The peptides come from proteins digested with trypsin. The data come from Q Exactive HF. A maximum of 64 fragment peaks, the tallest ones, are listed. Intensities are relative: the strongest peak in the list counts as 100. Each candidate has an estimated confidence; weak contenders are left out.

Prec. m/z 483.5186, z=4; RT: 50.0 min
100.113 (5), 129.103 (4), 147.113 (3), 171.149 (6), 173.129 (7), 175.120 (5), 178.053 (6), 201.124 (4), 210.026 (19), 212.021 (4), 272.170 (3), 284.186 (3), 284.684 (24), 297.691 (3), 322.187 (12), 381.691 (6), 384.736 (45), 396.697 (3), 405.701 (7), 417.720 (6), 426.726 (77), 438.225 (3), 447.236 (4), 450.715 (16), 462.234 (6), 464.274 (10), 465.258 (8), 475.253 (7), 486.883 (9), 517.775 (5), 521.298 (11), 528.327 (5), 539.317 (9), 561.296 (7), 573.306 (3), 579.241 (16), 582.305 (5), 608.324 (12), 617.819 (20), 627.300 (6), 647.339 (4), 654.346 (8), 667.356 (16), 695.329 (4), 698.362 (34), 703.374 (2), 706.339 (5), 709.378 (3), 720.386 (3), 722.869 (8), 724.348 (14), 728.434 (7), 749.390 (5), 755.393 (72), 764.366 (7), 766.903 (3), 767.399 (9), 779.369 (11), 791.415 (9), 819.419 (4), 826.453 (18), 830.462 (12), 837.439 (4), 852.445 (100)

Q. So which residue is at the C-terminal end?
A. Arginine, symbol R.

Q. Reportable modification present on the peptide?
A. No.

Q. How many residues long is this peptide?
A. Residues: 18.

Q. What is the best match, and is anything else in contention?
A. VVSLAQVAEAHKHVETGR - almost certain

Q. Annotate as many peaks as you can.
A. 175.120 [y1 +R], 462.234 [y4 +ETG], 561.296 [y5 +V], 698.362 [y6 +H], 826.453 [y7 +K], 517.775 [y9++ +AH], 582.305 [y10++ +E], 617.819 [y11++ +A], 667.356 [y12++ +V], 766.903 [y14++ +AQ], 573.306 [y10-H2O++], 722.869 [y13-NH3++], 791.415 [b15-NH3++], 171.149 [a2]

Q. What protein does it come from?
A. Enoyl reductase (ER) domain-containing protein (CHLRE_06g297400v5, A0A2K3DQP6), residues 311 to 328.

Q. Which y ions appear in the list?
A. y1, y4, y5, y6, y7, y9, y10, y11, y12 and y14.